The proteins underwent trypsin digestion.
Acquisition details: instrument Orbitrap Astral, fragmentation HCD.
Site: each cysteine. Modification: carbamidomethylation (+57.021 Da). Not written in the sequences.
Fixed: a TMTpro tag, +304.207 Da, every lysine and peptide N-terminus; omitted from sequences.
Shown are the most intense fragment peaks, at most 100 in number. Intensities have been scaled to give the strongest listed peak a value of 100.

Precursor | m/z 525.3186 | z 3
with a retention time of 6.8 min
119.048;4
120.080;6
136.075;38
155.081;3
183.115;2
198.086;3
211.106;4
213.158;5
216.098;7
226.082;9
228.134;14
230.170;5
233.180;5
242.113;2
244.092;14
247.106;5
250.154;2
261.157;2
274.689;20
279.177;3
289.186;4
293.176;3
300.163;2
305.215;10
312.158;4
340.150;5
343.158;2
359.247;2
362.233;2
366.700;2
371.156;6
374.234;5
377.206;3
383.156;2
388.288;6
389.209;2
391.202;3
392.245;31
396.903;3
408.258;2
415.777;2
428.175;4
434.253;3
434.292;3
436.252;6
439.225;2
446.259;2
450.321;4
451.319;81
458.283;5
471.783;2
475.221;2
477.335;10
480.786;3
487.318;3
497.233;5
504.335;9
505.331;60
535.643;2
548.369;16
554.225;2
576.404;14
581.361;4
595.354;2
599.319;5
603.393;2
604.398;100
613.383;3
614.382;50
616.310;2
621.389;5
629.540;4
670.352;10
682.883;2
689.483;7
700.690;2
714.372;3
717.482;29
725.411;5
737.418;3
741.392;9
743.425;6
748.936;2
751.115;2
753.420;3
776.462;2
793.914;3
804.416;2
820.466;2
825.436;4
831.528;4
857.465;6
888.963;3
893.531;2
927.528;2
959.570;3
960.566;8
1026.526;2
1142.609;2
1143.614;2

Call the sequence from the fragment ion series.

Precursor m/z = 525.3186, charge = 3+, neutral mass = 1572.934 Da.

y series read C-terminus first; origin at water plus a proton (19.018):
y1 451.319: +432.301 = K(+304.21)
y2 614.382: +163.063 = Y
y3 743.425: +129.043 = E
y4 857.465: +114.040 = N
Delta (MH+ - last y): 716.48 = a stretch that the mass alone does not identify

b ladder from the N-terminus, baseline proton = 1.007:
b1 392.245: +391.238 = S with the terminal +304.21
b2 505.331: +113.086 = L/I
b3 604.398: +99.067 = V
b4 717.482: +113.084 = L/I
b5 831.528: +114.046 = N
b6 960.566: +129.038 = E
Taking water and the last b ion from MH+ leaves 595.36 = a gap that could be K(+304.21) + Y

This spectrum was matched to SIVLNEYK, which has a computed mass of 1572.937 Da. The ladders do not distinguish L from I.

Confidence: 99%
Marked peaks: 451.32 -> y1+, 614.38 -> y2+, 743.43 -> y3+, 857.47 -> y4+, 392.25 -> b1+, 505.33 -> b2+, 604.40 -> b3+, 717.48 -> b4+, 831.53 -> b5+, 960.57 -> b6+, 434.29 -> y1-NH3+, 725.41 -> y3-H2O+, 487.32 -> b2-H2O+, 477.34 -> a2+, 576.40 -> a3+, 689.48 -> a4+, 213.16 -> IV internal, 216.10 -> NE-CO internal, 226.08 -> NE-H2O internal, 228.13 -> LN internal, 244.09 -> NE internal, 136.08 -> imm(Y), 305.22 -> intact tag